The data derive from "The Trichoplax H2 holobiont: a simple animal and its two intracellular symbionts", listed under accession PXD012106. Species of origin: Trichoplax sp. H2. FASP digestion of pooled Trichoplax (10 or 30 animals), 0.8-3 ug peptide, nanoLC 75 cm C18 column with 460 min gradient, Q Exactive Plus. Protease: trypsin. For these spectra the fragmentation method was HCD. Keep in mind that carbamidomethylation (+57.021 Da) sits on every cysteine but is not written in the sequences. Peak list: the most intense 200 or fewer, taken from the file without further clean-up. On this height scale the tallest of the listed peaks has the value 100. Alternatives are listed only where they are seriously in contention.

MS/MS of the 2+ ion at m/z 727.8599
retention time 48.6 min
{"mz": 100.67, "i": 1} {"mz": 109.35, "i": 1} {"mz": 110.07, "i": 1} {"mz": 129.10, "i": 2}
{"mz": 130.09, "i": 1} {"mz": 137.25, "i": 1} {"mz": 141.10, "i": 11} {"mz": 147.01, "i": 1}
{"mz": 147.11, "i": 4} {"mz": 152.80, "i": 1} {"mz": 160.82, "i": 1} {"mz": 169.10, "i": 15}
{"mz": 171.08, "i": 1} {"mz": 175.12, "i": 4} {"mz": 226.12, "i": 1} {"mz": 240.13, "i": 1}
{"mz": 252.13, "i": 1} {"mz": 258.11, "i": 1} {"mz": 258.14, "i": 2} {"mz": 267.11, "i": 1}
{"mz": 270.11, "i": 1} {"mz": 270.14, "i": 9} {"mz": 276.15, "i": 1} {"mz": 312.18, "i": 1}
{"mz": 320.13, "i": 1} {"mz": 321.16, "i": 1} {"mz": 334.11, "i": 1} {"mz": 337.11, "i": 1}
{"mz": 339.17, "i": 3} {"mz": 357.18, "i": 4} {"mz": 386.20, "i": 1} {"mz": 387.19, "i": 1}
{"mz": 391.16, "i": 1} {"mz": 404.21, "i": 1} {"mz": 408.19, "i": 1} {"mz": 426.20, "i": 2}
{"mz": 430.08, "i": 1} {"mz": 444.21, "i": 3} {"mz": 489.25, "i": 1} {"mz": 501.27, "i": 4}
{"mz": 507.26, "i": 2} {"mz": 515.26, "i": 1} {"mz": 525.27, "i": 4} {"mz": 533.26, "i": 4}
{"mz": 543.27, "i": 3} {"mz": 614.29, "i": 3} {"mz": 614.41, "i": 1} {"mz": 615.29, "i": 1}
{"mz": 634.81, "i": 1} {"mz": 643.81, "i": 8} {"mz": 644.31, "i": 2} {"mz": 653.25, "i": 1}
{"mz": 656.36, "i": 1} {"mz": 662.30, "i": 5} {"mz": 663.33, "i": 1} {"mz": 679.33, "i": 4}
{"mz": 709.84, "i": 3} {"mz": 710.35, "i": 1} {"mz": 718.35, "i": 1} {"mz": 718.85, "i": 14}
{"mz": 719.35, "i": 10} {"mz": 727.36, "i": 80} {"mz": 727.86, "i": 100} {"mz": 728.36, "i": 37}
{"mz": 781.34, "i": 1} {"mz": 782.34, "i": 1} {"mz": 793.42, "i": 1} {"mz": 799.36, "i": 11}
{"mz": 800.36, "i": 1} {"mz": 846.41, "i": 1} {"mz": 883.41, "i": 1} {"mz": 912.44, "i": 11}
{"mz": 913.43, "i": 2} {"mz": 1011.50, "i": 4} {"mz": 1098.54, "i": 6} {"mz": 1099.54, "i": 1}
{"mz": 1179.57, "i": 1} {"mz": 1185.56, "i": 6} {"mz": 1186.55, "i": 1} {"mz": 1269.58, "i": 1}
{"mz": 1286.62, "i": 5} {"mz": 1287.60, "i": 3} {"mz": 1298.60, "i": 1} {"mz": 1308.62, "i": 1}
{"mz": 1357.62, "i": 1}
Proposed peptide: PATSSVIHEEQEK
Estimated probability: 0.99
Modifications: none
Elemental formula: C61H99N17O24
Calculated mass: 1453.7049 Da
Precursor mass error: +0.2 ppm
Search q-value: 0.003
Termini: one end was not made by the enzyme
Order taken from the database: none
Ion assignments:
- imm H, 110.07
- y1-H2O, 129.10
- y1-NH3, 130.09
- a2, 141.10
- y1, 147.11
- b2, 169.10
- b3-H2O, 252.13
- int. EQ, 258.11
- y2-H2O, 258.14
- int. HE, 267.11
- b3, 270.14
- y2, 276.15
- b4-H2O, 339.17
- b4, 357.18
- y3-H2O, 386.20
- y3-NH3, 387.19
- y3, 404.21
- b5-H2O, 426.20
- b5, 444.21
- b6-H2O, 525.27
- y4, 533.26
- b6, 543.27
- y11-H2O 2+, 634.81
- y11 2+, 643.81
- y11 2+ M+1, 644.31
- b7, 656.36
- y5, 662.30
- y12 2+, 679.33
- parent-H2O 2+, 718.85
- parent-H2O 2+ M+1, 719.35
- parent 2+, 727.86
- parent 2+ M+1, 728.36
- y6-H2O, 781.34
- b8, 793.42
- y6, 799.36
- y6 M+1, 800.36
- y7, 912.44
- y8, 1011.50
- y9, 1098.54
- y9 M+1, 1099.54
- b11, 1179.57
- y10, 1185.56
- y10 M+1, 1186.55
- y11-NH3, 1269.58
- y11, 1286.62
- b12, 1308.62